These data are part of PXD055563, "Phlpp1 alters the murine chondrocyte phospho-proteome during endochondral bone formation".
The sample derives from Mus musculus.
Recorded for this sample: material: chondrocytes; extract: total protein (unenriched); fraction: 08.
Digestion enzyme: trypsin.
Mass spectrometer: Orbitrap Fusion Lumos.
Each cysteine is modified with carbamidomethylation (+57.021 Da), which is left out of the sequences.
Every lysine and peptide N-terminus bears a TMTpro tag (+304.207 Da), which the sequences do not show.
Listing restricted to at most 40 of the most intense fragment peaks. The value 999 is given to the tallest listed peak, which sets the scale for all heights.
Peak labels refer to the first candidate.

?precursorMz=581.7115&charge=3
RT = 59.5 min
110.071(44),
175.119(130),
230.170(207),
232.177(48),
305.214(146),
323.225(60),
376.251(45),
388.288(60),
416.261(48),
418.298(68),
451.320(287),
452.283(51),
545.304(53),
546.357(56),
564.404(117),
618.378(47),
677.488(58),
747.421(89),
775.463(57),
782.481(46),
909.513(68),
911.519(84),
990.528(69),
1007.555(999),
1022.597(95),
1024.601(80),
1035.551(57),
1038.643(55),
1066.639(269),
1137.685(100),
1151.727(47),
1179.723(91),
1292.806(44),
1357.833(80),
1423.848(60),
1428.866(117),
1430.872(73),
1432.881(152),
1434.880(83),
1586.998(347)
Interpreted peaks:
- 305.21: whole tag
- 451.32: y1
- 564.40: y2
- 677.49: y3
- 1038.64: a4
- 1066.64: b4
- 1151.73: a5
- 1179.72: b5
- 1292.81: b6
Top candidate: KEAEIIK
How sure: 45%
Close rivals: EKEAILK, probability 20%; IAEEKIK, probability 15%